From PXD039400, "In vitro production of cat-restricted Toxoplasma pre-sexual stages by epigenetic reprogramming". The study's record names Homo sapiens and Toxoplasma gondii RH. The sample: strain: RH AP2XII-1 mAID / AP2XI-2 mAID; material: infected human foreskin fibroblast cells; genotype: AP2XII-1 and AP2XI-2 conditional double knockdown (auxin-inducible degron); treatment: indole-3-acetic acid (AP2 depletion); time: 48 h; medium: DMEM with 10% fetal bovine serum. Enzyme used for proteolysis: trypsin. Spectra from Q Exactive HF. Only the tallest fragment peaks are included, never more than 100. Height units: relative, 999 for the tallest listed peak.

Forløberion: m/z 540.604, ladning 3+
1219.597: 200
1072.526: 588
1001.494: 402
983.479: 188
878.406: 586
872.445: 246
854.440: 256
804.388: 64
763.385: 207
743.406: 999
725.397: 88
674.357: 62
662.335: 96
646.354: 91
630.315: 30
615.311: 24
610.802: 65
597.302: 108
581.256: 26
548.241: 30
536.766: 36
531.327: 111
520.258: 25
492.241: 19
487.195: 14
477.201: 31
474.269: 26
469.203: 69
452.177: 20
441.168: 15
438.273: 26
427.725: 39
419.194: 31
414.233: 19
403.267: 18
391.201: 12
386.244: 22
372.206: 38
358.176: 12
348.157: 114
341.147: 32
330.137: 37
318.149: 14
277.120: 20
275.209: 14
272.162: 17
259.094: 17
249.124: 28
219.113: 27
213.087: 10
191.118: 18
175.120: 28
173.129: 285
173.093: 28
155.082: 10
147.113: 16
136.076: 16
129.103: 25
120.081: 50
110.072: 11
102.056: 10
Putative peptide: SLAEFAEEPDQQKK, secure
Elemental formula: C70H110N18O26
Theoretical neutral mass: 1618.7839 Da
Explained intensity: 74%
Bond coverage: 11 of 13
Protein match: HEAT repeat-containing protein (BN1205_024070, B9PGR6)
Species: Toxoplasma gondii
Peak assignments: 102.056 = imm(E) | 120.081 = imm(F) | 129.103 = y1-H2O+ | 147.113 = y1+ | 173.129 = a2+ | 191.118 = int FA-CO | 213.087 = int PD | 219.113 = int FA | 249.124 = int EF-CO | 259.094 = int EE | 272.162 = b3+ | 275.209 = y2+ | 277.120 = int EF | 341.147 = int PDQ | 348.157 = int AEF | 372.206 = y6++ | 386.244 = y3-NH3+ | 403.267 = y3+ | 419.194 = int AEFA | 427.725 = y7-H2O++ | 469.203 = int PDQQ | 477.201 = int EFAE | 492.241 = y8-H2O++ | 531.327 = y4+ | 536.766 = y9++ | 597.302 = int PDQQK | 646.354 = y5+ | 725.397 = y6-H2O+ | 743.406 = y6+ | 854.440 = y7-H2O+ | 872.445 = y7+ | 983.479 = y8-H2O+ | 1001.494 = y8+ | 1072.526 = y9+ | 1219.597 = y10+